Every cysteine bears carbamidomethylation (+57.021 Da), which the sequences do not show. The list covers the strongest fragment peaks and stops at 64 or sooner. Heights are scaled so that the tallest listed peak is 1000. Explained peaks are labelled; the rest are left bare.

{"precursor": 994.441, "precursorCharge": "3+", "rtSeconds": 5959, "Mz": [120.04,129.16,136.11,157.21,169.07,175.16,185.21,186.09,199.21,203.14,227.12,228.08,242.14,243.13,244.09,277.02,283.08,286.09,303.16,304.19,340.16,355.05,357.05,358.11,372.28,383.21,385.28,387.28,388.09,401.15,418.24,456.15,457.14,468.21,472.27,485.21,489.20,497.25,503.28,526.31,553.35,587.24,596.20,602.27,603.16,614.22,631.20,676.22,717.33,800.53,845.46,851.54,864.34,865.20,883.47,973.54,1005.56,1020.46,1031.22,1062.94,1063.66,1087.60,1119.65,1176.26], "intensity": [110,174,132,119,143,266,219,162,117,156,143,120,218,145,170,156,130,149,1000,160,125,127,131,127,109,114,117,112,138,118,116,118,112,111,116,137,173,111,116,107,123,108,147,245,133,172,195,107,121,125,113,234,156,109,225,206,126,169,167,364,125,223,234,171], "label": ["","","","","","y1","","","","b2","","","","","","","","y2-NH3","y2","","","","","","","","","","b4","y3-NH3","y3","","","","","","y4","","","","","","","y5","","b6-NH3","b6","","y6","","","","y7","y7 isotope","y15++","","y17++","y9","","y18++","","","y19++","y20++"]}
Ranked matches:
- DSGQNELIDEDTRDMLEGVM[+15.9949]DIADQR: 98%
Modifications: oxidation on M20
Explained intensity: 42%
Observed mass: 2980.301 Da
Order not fixed by the main ion series: D1-S2, G3-Q4, N5-E6, E10-D11, T12-E17, G18-V19

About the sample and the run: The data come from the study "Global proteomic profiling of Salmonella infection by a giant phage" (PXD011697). The sample was sourced from Salmonella phage SPN3US. Sample conditions: material: cells; medium: M9CA medium with glucose. Enzyme used for proteolysis: trypsin. Mass spectrometer used: Orbitrap Fusion Lumos. Expect fragment mass errors of up to 0.5 m/z.